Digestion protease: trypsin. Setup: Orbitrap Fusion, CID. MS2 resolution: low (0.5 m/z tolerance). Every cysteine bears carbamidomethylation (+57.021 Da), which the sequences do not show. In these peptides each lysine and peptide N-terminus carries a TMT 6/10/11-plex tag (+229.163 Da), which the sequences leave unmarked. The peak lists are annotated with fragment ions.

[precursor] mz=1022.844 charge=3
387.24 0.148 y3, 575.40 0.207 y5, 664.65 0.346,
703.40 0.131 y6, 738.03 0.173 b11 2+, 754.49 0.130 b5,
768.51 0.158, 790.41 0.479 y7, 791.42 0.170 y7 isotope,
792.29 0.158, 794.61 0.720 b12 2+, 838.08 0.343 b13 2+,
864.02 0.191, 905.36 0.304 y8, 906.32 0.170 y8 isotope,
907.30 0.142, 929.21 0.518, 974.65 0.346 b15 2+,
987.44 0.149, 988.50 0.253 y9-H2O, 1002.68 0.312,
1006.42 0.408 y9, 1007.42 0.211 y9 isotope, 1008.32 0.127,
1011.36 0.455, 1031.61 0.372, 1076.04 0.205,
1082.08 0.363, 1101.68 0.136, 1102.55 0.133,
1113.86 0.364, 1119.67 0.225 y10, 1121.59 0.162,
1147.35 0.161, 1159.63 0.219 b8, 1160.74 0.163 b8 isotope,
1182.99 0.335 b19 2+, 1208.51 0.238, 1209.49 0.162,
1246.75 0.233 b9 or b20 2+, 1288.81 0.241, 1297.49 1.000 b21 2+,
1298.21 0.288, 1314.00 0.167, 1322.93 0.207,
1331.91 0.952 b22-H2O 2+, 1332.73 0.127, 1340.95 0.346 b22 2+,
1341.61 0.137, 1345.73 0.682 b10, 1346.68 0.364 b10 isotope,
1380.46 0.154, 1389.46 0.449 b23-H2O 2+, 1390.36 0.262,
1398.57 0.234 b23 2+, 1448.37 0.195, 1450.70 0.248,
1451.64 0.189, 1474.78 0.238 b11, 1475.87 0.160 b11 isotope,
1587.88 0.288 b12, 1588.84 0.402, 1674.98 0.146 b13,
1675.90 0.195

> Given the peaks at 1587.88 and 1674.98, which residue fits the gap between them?
The difference is 87.10, which corresponds to serine (S), residue mass 87.03.

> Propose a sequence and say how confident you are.
  TPVVQEFESVELSCIITDSQTSDPR: 0.99

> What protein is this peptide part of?
Junctional adhesion molecule C (JAM3, Q9BX67), residues 40 to 64.

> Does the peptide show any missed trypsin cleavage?
Count: 0.

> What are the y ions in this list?
y3, y5, y6, y7, y8, y9 and y10.

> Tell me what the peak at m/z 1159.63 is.
That's b8 at m/z 1159.63, in other words the first 8 residues (TPVVQEFE), charge 1+.